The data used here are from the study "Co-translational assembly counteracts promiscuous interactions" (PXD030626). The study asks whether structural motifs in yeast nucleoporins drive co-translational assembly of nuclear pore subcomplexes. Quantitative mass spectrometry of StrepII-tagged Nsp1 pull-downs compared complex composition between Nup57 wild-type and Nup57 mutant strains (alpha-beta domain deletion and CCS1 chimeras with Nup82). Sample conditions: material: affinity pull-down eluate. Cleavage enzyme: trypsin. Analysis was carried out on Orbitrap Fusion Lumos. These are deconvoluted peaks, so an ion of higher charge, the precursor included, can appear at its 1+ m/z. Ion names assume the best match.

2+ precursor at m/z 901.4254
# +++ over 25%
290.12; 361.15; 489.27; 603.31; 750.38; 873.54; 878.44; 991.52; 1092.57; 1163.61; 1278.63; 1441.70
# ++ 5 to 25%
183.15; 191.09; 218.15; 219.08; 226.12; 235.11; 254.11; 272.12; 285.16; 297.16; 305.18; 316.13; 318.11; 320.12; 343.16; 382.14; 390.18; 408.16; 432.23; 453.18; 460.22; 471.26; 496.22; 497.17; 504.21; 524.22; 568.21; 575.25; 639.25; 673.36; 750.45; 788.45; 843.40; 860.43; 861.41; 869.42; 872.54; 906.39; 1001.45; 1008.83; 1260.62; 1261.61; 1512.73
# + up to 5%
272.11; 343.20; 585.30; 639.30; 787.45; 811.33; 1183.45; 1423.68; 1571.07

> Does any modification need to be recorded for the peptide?
Yes. Present: oxidation on M3.

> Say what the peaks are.
191.09	internal AM(+15.99)-CO
218.15	y2
219.08	internal AM(+15.99)
226.12	b3-CH4SO
235.11	internal AY
254.11	internal PSS-H2O
272.11	b3-H2O
272.12	internal PSS
290.12	b3
297.16	b4-CH4SO
305.18	y3
343.16	internal PSSA
343.20	internal TLQ
361.15	b4
382.14	internal M(+15.99)AY
390.18	internal QFN
453.18	internal AM(+15.99)AY
460.22	b5-CH4SO
471.26	y5-H2O
489.27	y5
496.22	a5
497.17	internal M(+15.99)AYD
524.22	b5
575.25	b6-CH4SO
585.30	y6-H2O
603.31	y6
639.25	b6
750.38	y7
811.33	b8
860.43	y8-H2O
861.41	y8-NH3
869.42	p-CH4SO++
878.44	y8
991.52	y9
1092.57	y10
1163.61	y11
1260.62	y12-H2O
1261.61	y12-NH3
1278.63	y12
1423.68	y13-H2O
1441.70	y13
1512.73	y14

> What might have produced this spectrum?
AAM(+15.99)AYDATLQFNPSSAK (0.99)

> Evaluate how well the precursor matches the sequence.
Error +0.6 ppm vs. calculated m/z 901.4249.

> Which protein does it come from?
General transcriptional corepressor CYC8 (CYC8, P14922), residues 65 to 81.